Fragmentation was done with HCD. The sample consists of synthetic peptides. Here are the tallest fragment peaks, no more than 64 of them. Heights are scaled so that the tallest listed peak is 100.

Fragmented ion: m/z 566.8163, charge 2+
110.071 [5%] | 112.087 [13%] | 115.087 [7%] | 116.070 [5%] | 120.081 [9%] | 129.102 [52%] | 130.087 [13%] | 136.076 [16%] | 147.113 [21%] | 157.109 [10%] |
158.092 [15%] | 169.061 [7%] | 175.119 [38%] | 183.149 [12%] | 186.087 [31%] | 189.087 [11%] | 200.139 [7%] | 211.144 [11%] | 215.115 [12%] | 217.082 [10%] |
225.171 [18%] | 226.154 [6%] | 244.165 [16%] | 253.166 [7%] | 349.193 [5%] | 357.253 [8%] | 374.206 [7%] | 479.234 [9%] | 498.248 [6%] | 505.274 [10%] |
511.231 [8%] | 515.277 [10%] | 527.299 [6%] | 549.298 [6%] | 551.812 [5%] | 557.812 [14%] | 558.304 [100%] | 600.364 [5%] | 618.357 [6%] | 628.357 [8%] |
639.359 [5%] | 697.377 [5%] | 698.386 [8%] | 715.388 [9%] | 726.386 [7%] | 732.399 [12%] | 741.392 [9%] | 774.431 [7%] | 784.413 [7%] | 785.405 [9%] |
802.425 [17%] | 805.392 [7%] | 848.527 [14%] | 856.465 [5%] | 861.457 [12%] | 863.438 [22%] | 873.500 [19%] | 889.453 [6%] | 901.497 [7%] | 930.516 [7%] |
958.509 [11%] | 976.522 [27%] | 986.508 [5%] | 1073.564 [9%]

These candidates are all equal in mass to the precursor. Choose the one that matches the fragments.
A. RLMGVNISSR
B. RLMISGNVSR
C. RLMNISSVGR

Candidate C.

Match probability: 0.99
Identified fragments: 112.09 is immonium R-NH3; 157.11 is y1-H2O; 158.09 is y1-NH3; 175.12 is y1; 215.12 is y2-NH3; 253.17 is b2-NH3; 349.19 is b6-H2O^2; 498.25 is b4-NH3; 505.27 is y5; 515.28 is b4; 557.81 is p-H2O^2; 558.30 is p-NH3^2; 600.36 is a5; 618.36 is y6; 628.36 is b5; 697.38 is b6-H2O; 715.39 is b6; 732.40 is y7; 774.43 is a7; 784.41 is b7-H2O; 785.41 is b7-NH3; 802.43 is b7; 863.44 is y8; 873.50 is a8; 901.50 is b8; 930.52 is a9; 958.51 is b9; 976.52 is y9